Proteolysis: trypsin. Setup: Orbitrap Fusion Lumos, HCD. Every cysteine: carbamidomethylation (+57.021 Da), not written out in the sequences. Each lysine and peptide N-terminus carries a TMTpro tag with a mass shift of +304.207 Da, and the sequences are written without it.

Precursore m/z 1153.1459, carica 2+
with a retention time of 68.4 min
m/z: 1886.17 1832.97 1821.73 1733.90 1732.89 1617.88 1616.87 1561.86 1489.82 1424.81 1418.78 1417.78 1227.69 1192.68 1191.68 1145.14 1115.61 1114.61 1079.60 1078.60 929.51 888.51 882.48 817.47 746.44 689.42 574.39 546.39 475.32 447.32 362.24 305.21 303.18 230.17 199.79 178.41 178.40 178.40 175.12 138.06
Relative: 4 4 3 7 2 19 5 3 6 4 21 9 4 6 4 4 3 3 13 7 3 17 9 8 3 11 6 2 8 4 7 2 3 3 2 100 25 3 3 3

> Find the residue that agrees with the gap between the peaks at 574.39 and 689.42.
The spacing of 115.03 matches asparagine (N) with deamidation, whose residue mass is 115.03.

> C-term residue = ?
It is arginine (R).

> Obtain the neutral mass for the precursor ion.
Using (m/z − 1.00728) × 2, the mass is 2304.277 Da.

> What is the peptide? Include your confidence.
* GIVN[Deamidated]GAAPELPVPTGGPAVGAR, very high, 99%

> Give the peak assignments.
y(1) = 175.12 | y(3) = 303.18 | intact tag = 305.21 | b(1) = 362.24 | a(2) = 447.32 | b(2) = 475.32 | a(3) = 546.39 | b(3) = 574.39 | b(4) = 689.42 | b(5) = 746.44 | b(6) = 817.47 | y(10) = 882.48 | b(7) = 888.51 | y(12) = 1078.60 | b(9) = 1114.61 | b(9) isotope = 1115.61 | y(13) = 1191.68 | y(13) isotope = 1192.68 | b(10) = 1227.69 | y(15) = 1417.78 | y(18) = 1616.87

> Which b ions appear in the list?
b1, b2, b3, b4, b5, b6, b7, b9 and b10.